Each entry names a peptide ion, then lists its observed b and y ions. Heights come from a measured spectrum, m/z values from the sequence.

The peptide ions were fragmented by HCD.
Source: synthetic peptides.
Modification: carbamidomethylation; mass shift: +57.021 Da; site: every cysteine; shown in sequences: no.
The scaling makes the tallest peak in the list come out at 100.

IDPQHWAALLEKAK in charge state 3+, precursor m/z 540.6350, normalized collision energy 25
[
147.113 1 "y1+"
218.150 1 "y2+"
229.118 28 "b2+"
294.689 2 "y5++"
346.245 1 "y3+"
351.231 2 "y6++"
386.750 1 "y7++"
422.269 1 "y8++"
424.706 2 "b7++"
460.225 3 "b8++"
475.287 4 "y4+"
515.308 1 "y9++"
516.767 1 "b9++"
573.309 1 "b10++"
583.838 4 "y10++"
588.372 6 "y5+"
591.289 1 "b5+"
647.867 2 "y11++"
696.393 100 "y12++"
701.456 3 "y6+"
737.396 1 "b13++"
753.907 22 "y13++"
772.493 3 "y7+"
843.530 2 "y8+"
848.405 1 "b7+"
919.442 4 "b8+"
1029.609 1 "y9+"
1032.526 1 "b9+"
1166.668 1 "y10+"
]

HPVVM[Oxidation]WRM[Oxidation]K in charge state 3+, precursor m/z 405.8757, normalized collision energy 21
[
147.113 5 "y1+"
235.119 12 "b2+"
294.148 2 "y2+"
334.187 2 "b3+"
433.256 9 "b4+"
441.720 6 "y6++"
450.249 2 "y3+"
491.254 6 "y7++"
535.257 6 "b8++"
539.780 100 "y8++"
580.291 2 "b5+"
636.329 6 "y4+"
882.432 5 "y6+"
]

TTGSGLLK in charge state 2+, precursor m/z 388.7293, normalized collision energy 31
[
147.113 44 "y1+"
203.103 24 "b2+"
260.197 25 "y2+"
338.205 9 "y7++"
373.281 5 "y3+"
430.302 11 "y4+"
517.334 13 "y5+"
574.356 100 "y6+"
675.404 37 "y7+"
]

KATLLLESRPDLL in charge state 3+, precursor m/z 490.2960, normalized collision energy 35
[
132.102 60 "y1+"
200.139 13 "b2+"
245.186 5 "y2+"
301.187 7 "b3+"
414.271 36 "b4+"
457.266 5 "y4+"
506.811 7 "b9++"
527.355 58 "b5+"
612.851 100 "b11++"
640.439 12 "b6+"
669.393 30 "b12++"
700.399 49 "y6+"
769.482 3 "b7+"
829.441 59 "y7+"
942.525 14 "y8+"
]

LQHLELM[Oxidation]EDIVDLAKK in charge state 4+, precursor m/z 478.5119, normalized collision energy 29
[
147.113 22 "y1+"
230.168 10 "y4++"
242.150 8 "b2+"
275.208 16 "y2+"
287.682 7 "y5++"
311.171 6 "b5++"
337.216 16 "y6++"
346.245 28 "y3+"
367.713 7 "b6++"
379.209 19 "b3+"
393.209 1 "y10+++"
393.758 8 "y7++"
441.231 17 "b7++"
451.271 11 "y8++"
459.329 31 "y4+"
492.293 11 "b4+"
505.752 10 "b8++"
515.793 11 "y9++"
563.266 42 "b9++"
574.356 100 "y5+"
589.310 13 "y10++"
621.336 42 "b5+"
645.852 5 "y11++"
673.424 58 "y6+"
710.374 4 "y12++"
734.420 29 "b6+"
766.916 2 "y13++"
786.508 12 "y7+"
881.455 11 "b7+"
901.535 7 "y8+"
1010.498 2 "b8+"
1030.578 6 "y9+"
1125.525 21 "b9+"
]

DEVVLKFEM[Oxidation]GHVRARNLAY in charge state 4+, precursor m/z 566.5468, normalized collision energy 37
[
182.081 12 "y1+"
245.077 100 "b2+"
253.118 1 "y2+"
344.145 14 "b3+"
432.246 1 "y7++"
443.214 1 "b4+"
481.780 1 "y8++"
527.265 1 "y13+++"
543.280 7 "b14+++"
550.310 3 "y9++"
569.963 30 "y14+++"
578.820 13 "y10++"
607.658 19 "y15+++"
636.346 2 "y5+"
640.681 10 "y16+++"
652.338 16 "y11++"
673.703 6 "y17+++"
707.383 2 "y6+"
716.859 19 "y12++"
790.394 70 "y13++"
814.417 5 "b14++"
854.441 38 "y14++"
863.485 1 "y7+"
910.983 17 "y15++"
960.504 2 "b8+"
960.517 2 "y16++"
]

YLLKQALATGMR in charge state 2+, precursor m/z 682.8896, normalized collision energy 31
[
175.119 15 "y1+"
277.155 61 "b2+"
363.181 8 "y3+"
390.239 8 "b3+"
464.229 10 "y4+"
488.274 31 "y9++"
518.334 2 "b4+"
535.266 21 "y5+"
544.816 28 "y10++"
595.834 3 "b11++"
601.358 11 "y11++"
648.350 27 "y6+"
717.429 5 "b6+"
719.387 58 "y7+"
847.445 100 "y8+"
975.540 44 "y9+"
1088.625 29 "y10+"
]

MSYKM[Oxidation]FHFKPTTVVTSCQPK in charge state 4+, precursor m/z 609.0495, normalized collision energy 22
[
147.113 1 "y1+"
244.166 1 "y2+"
310.147 1 "y5++"
360.671 4 "y6++"
410.205 3 "y7++"
471.204 1 "b7++"
472.226 1 "b11+++"
505.909 1 "b12+++"
532.255 2 "y4+"
538.932 5 "b13+++"
571.955 9 "b14+++"
605.637 2 "b15+++"
609.313 100 "y11++"
619.287 7 "y5+"
707.836 1 "b11++"
720.334 17 "y6+"
730.678 1 "b18+++"
739.039 1 "y18+++"
758.360 2 "b12++"
768.050 1 "y19+++"
807.894 10 "b13++"
819.403 6 "y7+"
857.428 3 "b14++"
907.952 1 "b15++"
918.471 1 "y8+"
]

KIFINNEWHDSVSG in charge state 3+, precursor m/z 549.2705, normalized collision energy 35
[
163.071 100 "y2+"
242.186 12 "b2+"
262.140 1 "y3+"
365.716 1 "b6++"
389.255 9 "b3+"
430.237 1 "b7++"
502.339 6 "b4+"
523.277 1 "b8++"
591.806 8 "b9++"
601.258 1 "y6+"
616.382 2 "b5+"
649.320 29 "b10++"
692.836 30 "b11++"
730.425 2 "b6+"
742.370 2 "b12++"
759.355 1 "y13++"
785.886 1 "b13++"
787.337 2 "y7+"
859.467 3 "b7+"
1045.547 4 "b8+"
1144.465 2 "y10+"
]

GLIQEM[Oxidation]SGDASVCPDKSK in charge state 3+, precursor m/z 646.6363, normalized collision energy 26
[
147.113 2 "y1+"
171.113 14 "b2+"
234.145 2 "y2+"
284.197 20 "b3+"
362.240 4 "y3+"
367.679 5 "y6++"
412.255 2 "b4+"
496.247 2 "y9++"
541.298 2 "b5+"
574.320 18 "y5+"
582.272 5 "y11++"
625.788 17 "y12++"
699.305 34 "y13++"
734.350 16 "y6+"
763.827 81 "y14++"
827.856 100 "y15++"
833.419 5 "y7+"
852.882 2 "b16++"
884.398 49 "y16++"
920.451 6 "y8+"
991.488 7 "y9+"
1250.568 2 "y12+"
]

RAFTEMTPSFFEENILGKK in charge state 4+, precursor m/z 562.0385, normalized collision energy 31
[
147.113 37 "y1+"
275.208 8 "y2+"
332.229 20 "y3+"
375.214 6 "b3+"
419.200 14 "b7++"
445.313 26 "y4+"
470.254 18 "y12+++"
476.262 20 "b4+"
539.301 10 "y9++"
558.397 5 "y5+"
605.304 91 "b5+"
612.835 15 "y10++"
656.351 27 "y11++"
672.440 13 "y6+"
704.877 100 "y12++"
736.345 51 "b6+"
755.401 15 "y13++"
801.483 9 "y7+"
837.392 15 "b7+"
930.525 23 "y8+"
1077.594 20 "y9+"
1224.662 11 "y10+"
1311.694 6 "y11+"
]

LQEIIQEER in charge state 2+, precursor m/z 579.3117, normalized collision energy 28
[
175.119 6 "y1+"
242.150 58 "b2+"
304.162 7 "y2+"
337.677 2 "y5++"
371.193 32 "b3+"
433.204 10 "y3+"
484.277 12 "b4+"
522.770 10 "y8++"
561.263 30 "y4+"
597.361 2 "b5+"
674.347 42 "y5+"
725.419 2 "b6+"
787.431 32 "y6+"
916.473 100 "y7+"
1044.532 4 "y8+"
]

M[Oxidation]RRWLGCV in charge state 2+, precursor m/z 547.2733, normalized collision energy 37
[
118.086 40 "y1+"
278.117 100 "y2+"
323.666 4 "b4++"
335.138 32 "y3+"
408.719 16 "b6++"
448.222 29 "y4+"
460.245 9 "b3+"
473.756 76 "y7++"
488.734 17 "b7++"
634.302 4 "y5+"
790.403 41 "y6+"
]